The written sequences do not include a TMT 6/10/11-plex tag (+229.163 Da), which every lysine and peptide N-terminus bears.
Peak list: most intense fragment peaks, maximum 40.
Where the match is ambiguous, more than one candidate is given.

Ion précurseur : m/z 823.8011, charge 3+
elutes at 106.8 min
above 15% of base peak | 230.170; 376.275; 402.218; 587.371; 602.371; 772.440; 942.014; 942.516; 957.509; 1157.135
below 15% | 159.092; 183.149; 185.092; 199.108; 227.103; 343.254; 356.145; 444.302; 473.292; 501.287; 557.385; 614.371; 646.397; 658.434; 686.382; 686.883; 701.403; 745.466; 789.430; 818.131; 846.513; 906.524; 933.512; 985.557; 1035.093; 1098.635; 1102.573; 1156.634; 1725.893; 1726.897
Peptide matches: {"GDVLSAWSGIRPLVSDPNK": "99%"}
Formula: C105[13C]8H183N27[15N]2O32; Error: +0.9 ppm; Share of listed intensity explained: 69%; Cleavages seen: 10 of 18; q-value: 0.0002
Fragment assignments:
159.09,imm(W)
230.17,intact tag
376.28,y1
402.22,b2
473.29,a3
501.29,b3
587.37,y3
614.37,b4
686.38,b11(2+)
686.88,b11(2+)+i
701.40,b5
772.44,b6
789.43,y5
818.13,p-NH3(3+)
942.01,b16(2+)
942.52,b16(2+)+i
1098.64,y8
1102.57,b9

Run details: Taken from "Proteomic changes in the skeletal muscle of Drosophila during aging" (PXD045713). Sample: Drosophila melanogaster. Experimental condition: run type: fraction series; strain: w1118; material: thorax (skeletal muscle), male; mixed conditions: age 1 week and 8 weeks; fraction: 10. Digestion: trypsin. MS2 spectra: HCD, acquired on Orbitrap Fusion.